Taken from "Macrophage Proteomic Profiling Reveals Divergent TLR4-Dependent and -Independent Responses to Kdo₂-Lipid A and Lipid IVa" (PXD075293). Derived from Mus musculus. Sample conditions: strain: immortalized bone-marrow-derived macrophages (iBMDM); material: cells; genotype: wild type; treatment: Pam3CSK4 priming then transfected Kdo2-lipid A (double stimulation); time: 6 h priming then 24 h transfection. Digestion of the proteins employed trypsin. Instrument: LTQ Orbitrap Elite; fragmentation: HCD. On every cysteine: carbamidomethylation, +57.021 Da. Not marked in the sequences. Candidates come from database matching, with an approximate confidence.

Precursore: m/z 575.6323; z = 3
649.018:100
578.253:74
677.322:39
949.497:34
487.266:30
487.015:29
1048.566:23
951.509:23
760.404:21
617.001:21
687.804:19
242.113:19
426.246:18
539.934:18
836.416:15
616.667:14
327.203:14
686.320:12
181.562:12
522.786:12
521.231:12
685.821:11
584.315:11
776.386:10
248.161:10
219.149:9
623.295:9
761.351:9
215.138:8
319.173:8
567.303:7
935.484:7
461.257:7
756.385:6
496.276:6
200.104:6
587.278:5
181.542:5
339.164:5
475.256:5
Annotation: 319.173 -> y3+ | 521.231 -> y5+ | 578.253 -> y6+ | 677.322 -> y7+ | 339.164 -> y7++ | 776.386 -> y8+ | 215.138 -> b2+ | 836.416 -> b8+ | 949.497 -> b9+ | 475.256 -> b9++ | 1048.566 -> b10+
Best match: LTGGTKDYIVVGSDSGR 90%
Mods: none
Elemental formula: C73H121N21O27
Calculated mass: 1723.8741 Da
Explained intensity: 33%
Bonds covered: 7 of 16
From protein: Splicing factor 3B subunit 3 (Sf3b3, Q921M3)
Order not fixed by the main ion series: L1-T2, G3-Y8, S13-D14, S15-R17